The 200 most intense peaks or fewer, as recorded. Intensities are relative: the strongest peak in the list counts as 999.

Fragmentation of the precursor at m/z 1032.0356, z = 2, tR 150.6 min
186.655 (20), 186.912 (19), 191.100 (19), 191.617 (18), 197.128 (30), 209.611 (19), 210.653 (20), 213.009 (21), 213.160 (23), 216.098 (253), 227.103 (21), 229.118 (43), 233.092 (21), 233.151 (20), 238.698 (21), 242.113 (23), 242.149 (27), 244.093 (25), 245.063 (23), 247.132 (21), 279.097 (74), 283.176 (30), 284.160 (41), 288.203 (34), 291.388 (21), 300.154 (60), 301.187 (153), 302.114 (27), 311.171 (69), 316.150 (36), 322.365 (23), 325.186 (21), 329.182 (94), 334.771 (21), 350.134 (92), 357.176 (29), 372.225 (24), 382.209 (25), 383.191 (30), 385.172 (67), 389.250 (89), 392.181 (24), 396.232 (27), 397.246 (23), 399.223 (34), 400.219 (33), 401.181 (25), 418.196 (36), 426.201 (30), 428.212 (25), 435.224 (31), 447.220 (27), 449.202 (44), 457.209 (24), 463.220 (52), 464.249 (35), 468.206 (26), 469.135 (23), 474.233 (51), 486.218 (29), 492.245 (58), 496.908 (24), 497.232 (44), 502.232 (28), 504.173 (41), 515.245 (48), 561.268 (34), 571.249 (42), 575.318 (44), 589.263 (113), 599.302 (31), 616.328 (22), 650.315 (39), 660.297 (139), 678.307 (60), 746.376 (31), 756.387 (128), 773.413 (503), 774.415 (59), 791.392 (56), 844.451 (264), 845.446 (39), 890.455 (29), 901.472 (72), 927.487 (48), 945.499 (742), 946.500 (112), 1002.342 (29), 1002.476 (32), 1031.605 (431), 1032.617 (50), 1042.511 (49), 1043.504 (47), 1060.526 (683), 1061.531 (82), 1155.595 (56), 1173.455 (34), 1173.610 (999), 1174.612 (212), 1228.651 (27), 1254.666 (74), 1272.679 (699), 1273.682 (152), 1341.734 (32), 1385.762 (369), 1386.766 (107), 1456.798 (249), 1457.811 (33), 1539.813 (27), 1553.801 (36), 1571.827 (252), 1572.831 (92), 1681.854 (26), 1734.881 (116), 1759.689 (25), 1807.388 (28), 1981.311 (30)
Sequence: SAGLYDALVLDTAPTGETLR, 0.99
Modified residues: none
Formula: C90H147N23O32
Theoretical neutral mass: 2062.0582 Da
Precursor mass error: -0.8 ppm
Cleavages seen: 14 of 19
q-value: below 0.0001
Organism: Chlorobaculum tepidum
Peak identities: 288.203 = y2, 389.250 = y3, 575.318 = y5, 773.413 = y7, 844.451 = y8, 945.499 = y9, 1060.526 = y10, 1173.610 = y11, 1272.679 = y12, 1385.762 = y13, 1456.798 = y14, 1571.827 = y15, 1734.881 = y16, 216.098 = b3, 329.182 = b4, 492.245 = b5, 678.307 = b7, 791.392 = b8, 890.455 = b9, 372.225 = y3-NH3, 756.387 = y7-NH3, 927.487 = y9-H2O, 1042.511 = y10-H2O, 1155.595 = y11-H2O, 1254.666 = y12-H2O, 311.171 = b4-H2O, 474.233 = b5-H2O, 589.263 = b6-H2O, 660.297 = b7-H2O, 301.187 = a4, 464.249 = a5, 650.315 = a7, 213.160 = internal LV, 229.118 = internal LD, 242.149 = internal AGL, 279.097 = internal YD, 300.154 = internal DAL, 350.134 = internal YDA, 385.172 = internal DTAP, 392.181 = internal LYD, 399.223 = internal DALV, 449.202 = internal GLYD, 463.220 = internal LYDA, 486.218 = internal PTGET, 599.302 = internal PTGETL, 774.415 = y7 iso1, 946.500 = y9 iso1, 1061.531 = y10 iso1, 1174.612 = y11 iso1, 1273.682 = y12 iso1, 1386.766 = y13 iso1, 1457.811 = y14 iso1, 1572.831 = y15 iso1

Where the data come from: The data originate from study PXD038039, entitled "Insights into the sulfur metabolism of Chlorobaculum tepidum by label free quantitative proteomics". The sample analysed here came from Chlorobaculum tepidum TLS. Sample details: material: whole cell lysate; time: 20 hours post incubation. Proteolytic enzyme: trypsin. Fragmentation type: HCD.